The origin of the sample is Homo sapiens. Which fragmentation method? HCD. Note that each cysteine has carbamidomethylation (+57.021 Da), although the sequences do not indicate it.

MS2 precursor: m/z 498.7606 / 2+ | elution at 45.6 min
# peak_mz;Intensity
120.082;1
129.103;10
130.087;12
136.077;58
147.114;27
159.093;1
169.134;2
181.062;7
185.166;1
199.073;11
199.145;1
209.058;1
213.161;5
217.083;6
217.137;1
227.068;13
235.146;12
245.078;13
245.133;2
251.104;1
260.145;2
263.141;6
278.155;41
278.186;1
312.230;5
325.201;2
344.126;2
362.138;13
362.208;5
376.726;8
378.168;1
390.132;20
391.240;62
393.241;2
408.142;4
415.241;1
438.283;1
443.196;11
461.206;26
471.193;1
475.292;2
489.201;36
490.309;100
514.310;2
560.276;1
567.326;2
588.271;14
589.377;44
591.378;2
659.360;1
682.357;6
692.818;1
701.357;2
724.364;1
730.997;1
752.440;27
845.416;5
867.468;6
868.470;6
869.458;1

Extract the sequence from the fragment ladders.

The precursor appears at m/z 498.7606 with charge 2+; its neutral mass is 995.507 Da.

y-ion series, C-terminus onward, starting at 19.018 (water plus a proton):
y1 147.114: +128.096 = K
y2 278.155: +131.041 = M
y3 391.240: +113.085 = L/I
y4 490.309: +99.069 = V
y5 589.377: +99.068 = V
y6 752.440: +163.063 = Y
y7 867.468: +115.028 = D
From the last y ion to the whole peptide (MH+): 129.05 = E

Here is the b series, read from the N-terminus and starting from a proton (1.007):
b2 245.078: +244.071 = a gap that fits D + E, or M(+15.99) + P (order open)
b3 408.142: +163.064 = Y

The peptide comes out as EDYVVLMK, calculated mass 995.500 Da. The ladders do not distinguish L from I.

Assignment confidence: 99%
Annotation:
129.10 → y1-H2O+
130.09 → y1-NH3+
136.08 → Y immonium
147.11 → y1+
185.17 → int VL-CO
199.15 → int VV
213.16 → int VL
217.08 → a2+
217.14 → int LM-CO
227.07 → b2-H2O+
235.15 → int YV-CO
245.08 → b2+
245.13 → int LM
260.15 → y2-H2O+
263.14 → int YV
278.16 → y2+
312.23 → int VVL
362.21 → int YVV
376.73 → y6++
378.17 → int DYV
390.13 → b3-H2O+
391.24 → y3+
408.14 → b3+
475.29 → int YVVL
489.20 → b4-H2O+
490.31 → y4+
588.27 → b5-H2O+
589.38 → y5+
701.36 → b6-H2O+
752.44 → y6+
867.47 → y7+
868.47 → y7+ isotope